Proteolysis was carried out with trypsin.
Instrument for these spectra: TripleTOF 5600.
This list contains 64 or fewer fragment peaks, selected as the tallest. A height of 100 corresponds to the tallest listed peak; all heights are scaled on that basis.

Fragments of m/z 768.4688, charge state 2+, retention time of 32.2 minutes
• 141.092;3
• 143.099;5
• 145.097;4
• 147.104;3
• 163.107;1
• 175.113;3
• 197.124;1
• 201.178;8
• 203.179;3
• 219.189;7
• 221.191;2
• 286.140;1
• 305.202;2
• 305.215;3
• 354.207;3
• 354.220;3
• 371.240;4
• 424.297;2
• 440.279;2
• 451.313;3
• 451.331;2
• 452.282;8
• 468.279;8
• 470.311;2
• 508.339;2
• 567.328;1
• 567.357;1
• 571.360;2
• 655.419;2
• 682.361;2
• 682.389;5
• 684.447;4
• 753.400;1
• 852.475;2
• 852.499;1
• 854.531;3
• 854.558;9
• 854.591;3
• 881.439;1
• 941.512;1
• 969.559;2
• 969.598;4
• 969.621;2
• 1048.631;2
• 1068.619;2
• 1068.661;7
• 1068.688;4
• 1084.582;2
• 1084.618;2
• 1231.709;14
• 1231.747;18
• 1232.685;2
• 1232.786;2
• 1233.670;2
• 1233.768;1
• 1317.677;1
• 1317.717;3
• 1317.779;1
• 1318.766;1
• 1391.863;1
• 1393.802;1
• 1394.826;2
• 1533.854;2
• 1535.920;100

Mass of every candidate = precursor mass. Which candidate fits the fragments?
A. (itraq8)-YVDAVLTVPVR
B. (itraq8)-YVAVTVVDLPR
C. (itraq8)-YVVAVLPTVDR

A fits best. Matches among the b and y ions: 11 for A, 3 for B and 3 for C.

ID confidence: firm
Ions assigned: y_3+ = 371.240 | y_4+ = 470.311 | y_5+ = 571.360 | y_6+ = 684.447 | y_8+ = 854.558 | y_9+ = 969.559 | y_10+ = 1068.661 | b_1+ = 468.279 | b_2+ = 567.357 | b_3+ = 682.361 | b_4+ = 753.400 | b_5+ = 852.475 | y_3-NH3+ = 354.220 | a_1+ = 440.279 | precursor+ = 1535.920 | intact tag = 305.215